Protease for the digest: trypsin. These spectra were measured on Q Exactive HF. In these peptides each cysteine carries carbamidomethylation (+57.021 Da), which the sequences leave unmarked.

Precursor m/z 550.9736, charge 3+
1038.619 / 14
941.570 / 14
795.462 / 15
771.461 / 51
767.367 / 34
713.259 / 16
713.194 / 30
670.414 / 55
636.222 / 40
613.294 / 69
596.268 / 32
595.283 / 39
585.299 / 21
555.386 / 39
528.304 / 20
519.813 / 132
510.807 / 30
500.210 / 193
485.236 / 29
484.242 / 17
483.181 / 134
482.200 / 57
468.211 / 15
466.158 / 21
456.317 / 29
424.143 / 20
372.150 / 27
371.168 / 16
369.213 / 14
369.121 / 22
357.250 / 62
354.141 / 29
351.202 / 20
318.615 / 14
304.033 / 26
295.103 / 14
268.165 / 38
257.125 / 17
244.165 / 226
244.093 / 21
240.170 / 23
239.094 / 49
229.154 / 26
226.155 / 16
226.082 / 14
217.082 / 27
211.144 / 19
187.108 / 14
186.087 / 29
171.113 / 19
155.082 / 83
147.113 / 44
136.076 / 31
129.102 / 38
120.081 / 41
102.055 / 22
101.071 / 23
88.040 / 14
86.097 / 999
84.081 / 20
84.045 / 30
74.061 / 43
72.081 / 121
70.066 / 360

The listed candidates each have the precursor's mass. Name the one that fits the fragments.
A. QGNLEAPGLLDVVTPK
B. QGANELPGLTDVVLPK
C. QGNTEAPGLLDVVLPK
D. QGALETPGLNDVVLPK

B fits best.

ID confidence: 0.99
Fragment assignments: 147.113 = y1, 74.061 = y1^2, 244.165 = y2, 357.250 = y3, 456.317 = y4, 555.386 = y5, 670.414 = y6, 771.461 = y7, 941.570 = y9, 1038.619 = y10, 519.813 = y10^2, 186.087 = b2, 257.125 = b3, 371.168 = b4, 500.210 = b5, 613.294 = b6, 767.367 = b8, 129.102 = y1-18, 226.155 = y2-18, 510.807 = y10-18^2, 354.141 = b4-17, 482.200 = b5-18, 483.181 = b5-17, 595.283 = b6-18, 596.268 = b6-17, 101.071 = a1, 585.299 = a6, 155.082 = internal PG, 171.113 = internal GL, 211.144 = internal LP, 217.082 = internal TD, 226.082 = internal NE-18, 244.093 = internal NE, 268.165 = internal LPG, 369.213 = internal PGLT, 372.150 = internal GANE, 484.242 = internal PGLTD, 70.066 = imm(P), 72.081 = imm(V), 84.045 = imm(E-18), 84.081 = imm(K-17), 86.097 = imm(L/I), 88.040 = imm(D), 102.055 = imm(E)